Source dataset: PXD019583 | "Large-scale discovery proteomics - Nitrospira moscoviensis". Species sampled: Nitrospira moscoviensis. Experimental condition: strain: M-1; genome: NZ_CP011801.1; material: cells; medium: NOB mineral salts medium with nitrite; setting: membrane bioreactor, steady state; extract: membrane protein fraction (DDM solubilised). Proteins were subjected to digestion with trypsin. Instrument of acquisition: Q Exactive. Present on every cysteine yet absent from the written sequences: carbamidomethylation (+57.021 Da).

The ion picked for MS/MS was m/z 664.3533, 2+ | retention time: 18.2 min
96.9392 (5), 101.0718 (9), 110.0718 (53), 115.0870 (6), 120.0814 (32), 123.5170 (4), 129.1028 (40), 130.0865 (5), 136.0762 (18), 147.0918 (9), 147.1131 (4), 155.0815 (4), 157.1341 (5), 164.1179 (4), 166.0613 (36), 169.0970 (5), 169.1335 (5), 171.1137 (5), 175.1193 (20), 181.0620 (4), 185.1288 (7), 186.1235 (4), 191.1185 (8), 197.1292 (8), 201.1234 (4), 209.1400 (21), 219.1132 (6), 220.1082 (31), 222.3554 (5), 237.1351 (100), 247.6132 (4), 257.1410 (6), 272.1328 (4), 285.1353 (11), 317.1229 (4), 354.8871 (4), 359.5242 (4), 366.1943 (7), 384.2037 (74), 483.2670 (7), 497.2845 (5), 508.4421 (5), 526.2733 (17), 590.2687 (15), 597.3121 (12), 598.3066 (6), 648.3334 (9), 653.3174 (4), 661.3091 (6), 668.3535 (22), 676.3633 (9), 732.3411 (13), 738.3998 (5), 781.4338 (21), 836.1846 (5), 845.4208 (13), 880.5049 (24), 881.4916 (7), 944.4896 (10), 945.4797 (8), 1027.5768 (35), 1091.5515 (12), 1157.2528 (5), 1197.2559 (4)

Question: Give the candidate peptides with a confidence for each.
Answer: VHFVLAAPGM[+15.9949]NR (99%)

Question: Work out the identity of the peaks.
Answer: [(110.07, "H immonium"), (120.08, "F immonium"), (155.08, "PG internal"), (157.13, "LA-CO internal"), (169.10, "AP internal"), (175.12, "y1"), (185.13, "LA internal"), (209.14, "a2"), (237.14, "b2"), (272.13, "y2-NH3"), (285.14, "HF internal"), (366.19, "b3-H2O"), (384.20, "b3"), (483.27, "b4"), (497.28, "HFVL internal"), (526.27, "y5-CH4SO"), (590.27, "y5"), (661.31, "y6"), (732.34, "y7"), (845.42, "y8"), (944.49, "y9"), (1091.55, "y10")]